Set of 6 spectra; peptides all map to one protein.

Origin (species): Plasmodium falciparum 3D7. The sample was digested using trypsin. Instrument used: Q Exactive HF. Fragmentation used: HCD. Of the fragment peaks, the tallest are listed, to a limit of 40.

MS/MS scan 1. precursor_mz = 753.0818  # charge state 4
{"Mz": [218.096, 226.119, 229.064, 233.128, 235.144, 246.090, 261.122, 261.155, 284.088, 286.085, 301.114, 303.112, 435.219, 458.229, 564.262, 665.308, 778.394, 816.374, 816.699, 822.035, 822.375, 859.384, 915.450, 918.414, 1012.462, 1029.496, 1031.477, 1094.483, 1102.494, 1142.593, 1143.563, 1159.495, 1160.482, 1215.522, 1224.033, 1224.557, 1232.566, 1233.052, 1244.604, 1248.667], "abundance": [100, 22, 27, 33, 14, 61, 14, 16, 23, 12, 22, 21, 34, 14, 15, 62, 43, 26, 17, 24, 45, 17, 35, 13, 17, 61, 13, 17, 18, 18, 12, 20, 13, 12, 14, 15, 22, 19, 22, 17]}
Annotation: 218.096 a2, 229.064 b2-NH3, 233.128 int. PY-CO, 246.090 b2, 261.122 int. PY, 261.155 y2, 286.085 b3-NH3, 301.114 int. GNE, 303.112 b3, 435.219 y4, 458.229 y8^2, 564.262 y5, 665.308 y6, 778.394 y7, 822.035 y22^3, 822.375 y22^3 iso1, 859.384 y15-NH3^2, 915.450 y8, 1012.462 y9-NH3, 1029.496 y9, 1102.494 y20^2, 1224.033 y22-NH3^2, 1232.566 y22^2
Match: NMGNEPYGSSHTNNSNYINHLTESSNK
Match confidence: 0.99
Other possibilities: none close

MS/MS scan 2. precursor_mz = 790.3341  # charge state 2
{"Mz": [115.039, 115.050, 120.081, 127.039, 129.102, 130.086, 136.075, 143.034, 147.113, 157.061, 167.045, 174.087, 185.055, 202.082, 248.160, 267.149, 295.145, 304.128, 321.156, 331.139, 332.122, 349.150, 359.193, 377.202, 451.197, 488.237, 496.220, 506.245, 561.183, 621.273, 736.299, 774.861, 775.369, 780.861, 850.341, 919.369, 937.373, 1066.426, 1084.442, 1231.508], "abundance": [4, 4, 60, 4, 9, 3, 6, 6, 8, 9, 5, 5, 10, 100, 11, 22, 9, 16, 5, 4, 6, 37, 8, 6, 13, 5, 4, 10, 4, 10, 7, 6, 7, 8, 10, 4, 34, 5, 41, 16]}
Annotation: 120.081 immonium F, 129.102 y1-H2O, 130.086 y1-NH3, 147.113 y1, 174.087 a2, 185.055 b2-NH3, 202.082 b2, 248.160 y2, 267.149 int. FF-CO, 295.145 int. FF, 321.156 a3, 331.139 b3-H2O, 332.122 b3-NH3, 349.150 b3, 359.193 y3-H2O, 377.202 y3, 488.237 y4-H2O, 496.220 b4, 506.245 y4, 621.273 y5, 736.299 y6, 850.341 y7, 919.369 y8-H2O, 937.373 y8, 1066.426 y9-H2O, 1084.442 y9, 1231.508 y10
Match: SNFFFSNDDEETK
Match confidence: 0.99
Other possibilities: none close

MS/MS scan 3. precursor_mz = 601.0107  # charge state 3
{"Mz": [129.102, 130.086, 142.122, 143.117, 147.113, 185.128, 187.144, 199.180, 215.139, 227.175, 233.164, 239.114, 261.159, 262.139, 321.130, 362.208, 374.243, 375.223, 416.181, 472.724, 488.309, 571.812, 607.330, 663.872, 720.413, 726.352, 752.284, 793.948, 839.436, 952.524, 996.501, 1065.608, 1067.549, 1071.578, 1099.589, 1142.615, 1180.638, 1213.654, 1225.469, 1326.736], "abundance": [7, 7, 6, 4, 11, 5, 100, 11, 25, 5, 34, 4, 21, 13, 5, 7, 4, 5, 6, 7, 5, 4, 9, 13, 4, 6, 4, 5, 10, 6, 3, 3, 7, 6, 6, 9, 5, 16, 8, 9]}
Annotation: 129.102 y1-H2O, 130.086 y1-NH3, 147.113 y1, 185.128 int. IA, 187.144 a2, 199.180 int. II-CO, 215.139 b2, 227.175 int. II, 233.164 int. IF-CO, 261.159 int. IF, 262.139 y2, 362.208 b3, 374.243 int. IFI, 375.223 y3, 488.309 y4, 571.812 y10^2, 607.330 y11^2, 663.872 y12^2, 720.413 y13^2, 793.948 y14^2, 952.524 y8-H2O, 1071.578 y9, 1142.615 y10, 1213.654 y11, 1326.736 y12
Match: TIFIIAATNRPDILDK
Match confidence: 0.99
Other possibilities: none close

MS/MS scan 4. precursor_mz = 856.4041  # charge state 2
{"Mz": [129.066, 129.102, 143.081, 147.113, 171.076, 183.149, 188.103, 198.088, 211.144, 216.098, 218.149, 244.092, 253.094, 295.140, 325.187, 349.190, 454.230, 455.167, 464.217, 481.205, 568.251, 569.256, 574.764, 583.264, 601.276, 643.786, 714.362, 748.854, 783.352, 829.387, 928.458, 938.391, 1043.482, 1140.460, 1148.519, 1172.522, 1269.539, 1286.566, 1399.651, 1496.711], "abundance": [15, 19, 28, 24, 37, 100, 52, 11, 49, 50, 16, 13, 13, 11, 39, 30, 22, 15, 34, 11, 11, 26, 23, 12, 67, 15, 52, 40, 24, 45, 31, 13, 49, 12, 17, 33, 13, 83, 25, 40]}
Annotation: 129.102 y1-H2O, 147.113 y1, 183.149 int. PL-CO, 188.103 a2, 198.088 b2-H2O, 211.144 int. PL, 216.098 b2, 218.149 y2, 244.092 int. NE, 253.094 int. HD, 295.140 b3-H2O, 325.187 int. PLN, 349.190 y3, 454.230 int. PLNE, 455.167 int. HDMA, 464.217 y4, 481.205 int. DIHD, 569.256 int. PLNED, 583.264 y5-H2O, 601.276 y5, 643.786 y11^2, 714.362 y6, 748.854 y13^2, 783.352 b14^2, 829.387 y7, 928.458 y8, 1043.482 y9, 1172.522 y10, 1269.539 y11-NH3, 1286.566 y11, 1399.651 y12, 1496.711 y13
Match: NTPLNEDVDIHDMAK
Match confidence: 0.99
Other possibilities: none close

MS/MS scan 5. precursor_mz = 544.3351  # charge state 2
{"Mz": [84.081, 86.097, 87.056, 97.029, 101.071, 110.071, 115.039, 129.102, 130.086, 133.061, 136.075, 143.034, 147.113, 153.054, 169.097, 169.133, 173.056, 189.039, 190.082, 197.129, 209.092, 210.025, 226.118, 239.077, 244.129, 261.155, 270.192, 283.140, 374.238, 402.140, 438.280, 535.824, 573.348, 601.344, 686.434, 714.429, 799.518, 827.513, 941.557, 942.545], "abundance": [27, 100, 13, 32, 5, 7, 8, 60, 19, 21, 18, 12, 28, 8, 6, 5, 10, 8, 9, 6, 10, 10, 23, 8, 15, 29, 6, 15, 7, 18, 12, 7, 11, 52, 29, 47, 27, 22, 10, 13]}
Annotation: 84.081 immonium K-NH3, 86.097 immonium L/I, 87.056 immonium N, 129.102 y1-H2O, 130.086 y1-NH3, 136.075 immonium Y, 147.113 y1, 169.097 int. PA, 244.129 y2-NH3, 261.155 y2, 270.192 b2, 374.238 y3, 438.280 b4, 535.824 parent-NH3^2, 573.348 a5, 601.344 b5, 686.434 a6, 714.429 b6, 799.518 a7, 827.513 b7, 941.557 b8
Match: RIPAYILNK
Match confidence: 0.99
Other possibilities: none close

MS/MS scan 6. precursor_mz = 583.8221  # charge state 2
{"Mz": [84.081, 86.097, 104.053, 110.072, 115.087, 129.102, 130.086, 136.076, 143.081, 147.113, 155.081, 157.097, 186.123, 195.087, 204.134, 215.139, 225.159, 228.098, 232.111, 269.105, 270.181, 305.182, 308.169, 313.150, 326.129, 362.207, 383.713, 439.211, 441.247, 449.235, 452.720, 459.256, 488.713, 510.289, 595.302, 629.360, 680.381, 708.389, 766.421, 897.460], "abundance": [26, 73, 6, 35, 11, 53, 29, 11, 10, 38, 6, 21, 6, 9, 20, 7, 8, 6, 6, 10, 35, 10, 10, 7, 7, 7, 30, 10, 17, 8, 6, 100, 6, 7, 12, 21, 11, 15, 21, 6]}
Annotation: 84.081 immonium K-NH3, 86.097 immonium L/I, 104.053 immonium M, 110.072 immonium H, 129.102 a2, 130.086 y1-NH3, 147.113 y1, 155.081 int. PG, 157.097 b2, 186.123 y2-H2O, 195.087 int. HG, 204.134 y2, 269.105 int. MH, 270.181 b3, 305.182 y3, 308.169 int. HGI, 313.150 int. PGTG, 326.129 int. MHG, 362.207 y4, 383.713 y8^2, 439.211 int. LMHG, 441.247 y5-H2O, 449.235 y9^2, 459.256 y5, 595.302 b6, 629.360 y7, 708.389 b7, 766.421 y8, 897.460 y9
Match: GVLMHGIPGTGK
Match confidence: 0.99
Other possibilities: none close

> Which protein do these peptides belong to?
Putative cell division cycle ATPase (PF07_0047, P46468).

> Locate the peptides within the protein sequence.
GVLMHGIPGTGK (563-574), NMGNEPYGSSHTNNSNYINHLTESSNK (774-800), SNFFFSNDDEETK (856-868), RIPAYILNK (893-901), TIFIIAATNRPDILDK (1071-1086), NTPLNEDVDIHDMAK (1118-1132).

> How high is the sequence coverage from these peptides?
They cover 92 of 1229 residues (7%).